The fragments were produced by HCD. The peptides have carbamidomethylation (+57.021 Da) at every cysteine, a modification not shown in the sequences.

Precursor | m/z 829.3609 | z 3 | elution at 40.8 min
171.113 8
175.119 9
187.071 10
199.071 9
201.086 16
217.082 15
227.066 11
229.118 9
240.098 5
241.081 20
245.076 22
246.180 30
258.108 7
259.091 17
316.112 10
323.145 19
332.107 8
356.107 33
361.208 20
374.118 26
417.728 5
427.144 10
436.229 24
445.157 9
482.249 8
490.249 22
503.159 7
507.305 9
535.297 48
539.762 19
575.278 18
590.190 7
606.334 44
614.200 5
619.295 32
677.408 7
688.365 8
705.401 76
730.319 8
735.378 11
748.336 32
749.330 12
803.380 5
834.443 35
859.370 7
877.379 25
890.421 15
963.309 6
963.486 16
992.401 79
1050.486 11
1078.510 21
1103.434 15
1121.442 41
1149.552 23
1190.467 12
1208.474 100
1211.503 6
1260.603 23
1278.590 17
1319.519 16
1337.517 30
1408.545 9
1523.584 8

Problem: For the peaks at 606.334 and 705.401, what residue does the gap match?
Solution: They sit 99.067 apart, and that matches valine (V) (residue mass 99.068).

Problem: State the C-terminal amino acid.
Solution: Lysine, i.e. K.

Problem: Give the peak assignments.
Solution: y2 (246.180) | y3 (361.208) | y4 (490.249) | y5 (619.295) | y6 (748.336) | y7 (877.379) | y8 (992.401) | y9 (1121.442) | y10 (1208.474) | y11 (1337.517) | y12 (1408.545) | y13 (1523.584) | b3 (323.145) | b4 (436.229) | b5 (535.297) | b6 (606.334) | b7 (705.401) | b8 (834.443) | b8 2+ (417.728) | b9 (963.486) | b9 2+ (482.249) | b10 (1078.510) | b10 2+ (539.762) | b11 (1149.552) | b11 2+ (575.278) | b12 (1278.590) | y6-H2O (730.319) | y7-H2O (859.370) | y9-H2O (1103.434) | y10-H2O (1190.467) | y11-H2O (1319.519) | a5 (507.305) | a7 (677.408) | VA internal (171.113) | DA internal (187.071) | ES-H2O internal (199.071) | AE internal (201.086) | ES internal (217.082) | ED-H2O internal (227.066) | VE internal (229.118) | EE-H2O internal (241.081) | ED internal (245.076) | EE internal (259.091) | EDA internal (316.112) | SED internal (332.107) | EED-H2O internal (356.107) | EED internal (374.118) | EEDA internal (445.157) | EDEE internal (503.159)

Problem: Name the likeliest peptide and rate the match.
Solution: {"GQHLVAVEEDAESEDEEEEDVK": "confident"}

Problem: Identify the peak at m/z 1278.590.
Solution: mz=1278.590; ion=b12; description=the first 12 residues (GQHLVAVEEDAE), charge 1+

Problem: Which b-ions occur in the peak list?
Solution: b3, b4, b5, b6, b7, b8, b9, b10, b11 and b12.